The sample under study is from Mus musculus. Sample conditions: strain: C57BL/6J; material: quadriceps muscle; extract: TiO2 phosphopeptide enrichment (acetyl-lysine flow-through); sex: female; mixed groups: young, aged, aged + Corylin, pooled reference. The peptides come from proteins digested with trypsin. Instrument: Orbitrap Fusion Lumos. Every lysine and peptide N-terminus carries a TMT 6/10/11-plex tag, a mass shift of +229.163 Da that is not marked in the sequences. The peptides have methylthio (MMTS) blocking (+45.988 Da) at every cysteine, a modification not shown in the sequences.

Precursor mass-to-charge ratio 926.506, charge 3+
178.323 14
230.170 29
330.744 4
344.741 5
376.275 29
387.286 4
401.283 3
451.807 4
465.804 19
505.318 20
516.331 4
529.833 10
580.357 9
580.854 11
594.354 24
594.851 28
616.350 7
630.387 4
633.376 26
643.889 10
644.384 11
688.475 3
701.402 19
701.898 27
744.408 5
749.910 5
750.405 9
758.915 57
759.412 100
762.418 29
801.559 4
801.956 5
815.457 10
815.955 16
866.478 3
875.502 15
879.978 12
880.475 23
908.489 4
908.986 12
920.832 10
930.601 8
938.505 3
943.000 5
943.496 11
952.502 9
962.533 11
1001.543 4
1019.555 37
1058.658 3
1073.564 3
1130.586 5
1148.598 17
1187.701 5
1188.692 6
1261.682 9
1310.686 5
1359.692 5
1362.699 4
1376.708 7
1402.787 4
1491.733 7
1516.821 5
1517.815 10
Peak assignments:
y1: 376.275
y2: 505.318
y3: 633.376
y4: 762.418
y5: 875.502
y6: 962.533
y7: 1019.555
y8: 1148.598
y9: 1261.682
y10: 1376.708
y11: 1491.733
b2: 688.475
b2++: 344.741
b3: 801.559
b3++: 401.283
b4: 930.601
b4++: 465.804
b5: 1058.658
b5++: 529.833
b6: 1187.701
b6++: 594.354
b7++: 643.889
b8++: 701.402
b9: 1516.821
b9++: 758.915
b10++: 815.457
b11++: 879.978
b12++: 908.489
y3-NH3: 616.350
y4-H2O: 744.408
y7-H2O: 1001.543
y8-H2O: 1130.586
y10-NH3: 1359.692
b9-H2O++: 749.910
b9-NH3++: 750.405
b13-H2O++: 943.000
b13-NH3++: 943.496
precursor-NH3+++: 920.832
intact tag: 230.170
b6++ iso1: 594.851
b8++ iso1: 701.898
b9++ iso1: 759.412
b10++ iso1: 815.955
b11++ iso1: 880.475
Best hit: TKLEQQ(deam)VDDLEGSLEQEK, near certain, 98%
Chemical formula: C111[13C]12H204N25[15N]3O43
Theoretical neutral mass: 2776.4951 Da
Intensity explained: 85%
Cleavages seen: 16 of 17
Observed mass: 2776.496 Da
Order taken from the database: T1-K2